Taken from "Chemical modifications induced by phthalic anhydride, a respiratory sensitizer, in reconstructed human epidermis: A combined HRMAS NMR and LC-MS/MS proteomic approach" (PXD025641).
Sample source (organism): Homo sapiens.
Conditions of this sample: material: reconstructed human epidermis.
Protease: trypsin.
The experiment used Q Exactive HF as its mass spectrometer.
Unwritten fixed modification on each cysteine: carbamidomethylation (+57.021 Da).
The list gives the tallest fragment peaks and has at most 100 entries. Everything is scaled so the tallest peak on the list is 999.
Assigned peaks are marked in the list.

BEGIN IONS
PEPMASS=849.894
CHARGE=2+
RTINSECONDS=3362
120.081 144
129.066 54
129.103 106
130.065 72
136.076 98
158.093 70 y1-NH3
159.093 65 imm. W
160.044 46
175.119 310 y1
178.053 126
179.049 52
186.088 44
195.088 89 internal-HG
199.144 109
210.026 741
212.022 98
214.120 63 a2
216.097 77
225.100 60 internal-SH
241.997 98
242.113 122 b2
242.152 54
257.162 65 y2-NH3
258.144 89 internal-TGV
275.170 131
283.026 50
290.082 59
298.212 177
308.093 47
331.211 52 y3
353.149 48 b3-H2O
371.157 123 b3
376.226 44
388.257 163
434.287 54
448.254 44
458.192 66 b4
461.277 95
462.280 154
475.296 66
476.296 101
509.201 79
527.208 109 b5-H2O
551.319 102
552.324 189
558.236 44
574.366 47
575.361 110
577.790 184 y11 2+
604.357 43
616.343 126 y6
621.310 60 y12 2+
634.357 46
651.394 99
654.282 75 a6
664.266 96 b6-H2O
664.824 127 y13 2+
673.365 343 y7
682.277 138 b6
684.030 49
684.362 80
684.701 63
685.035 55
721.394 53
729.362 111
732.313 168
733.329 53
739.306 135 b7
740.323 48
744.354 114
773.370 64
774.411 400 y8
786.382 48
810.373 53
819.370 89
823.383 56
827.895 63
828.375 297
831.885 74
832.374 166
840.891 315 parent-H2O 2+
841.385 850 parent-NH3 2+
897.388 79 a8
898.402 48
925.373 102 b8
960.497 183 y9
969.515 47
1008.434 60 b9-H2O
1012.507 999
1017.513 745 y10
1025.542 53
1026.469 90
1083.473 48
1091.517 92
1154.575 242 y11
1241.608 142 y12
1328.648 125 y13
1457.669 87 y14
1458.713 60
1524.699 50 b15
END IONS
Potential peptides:
* (+26)-QSESSHGWTGPSTGVR: strong
Share of listed intensity explained: 46% | Protein: Filaggrin (FLG, P20930) | Residues: 802-817 | Taxon: Homo sapiens | Residues the ladder does not order: Q1-S2, P11-T13, G14-V15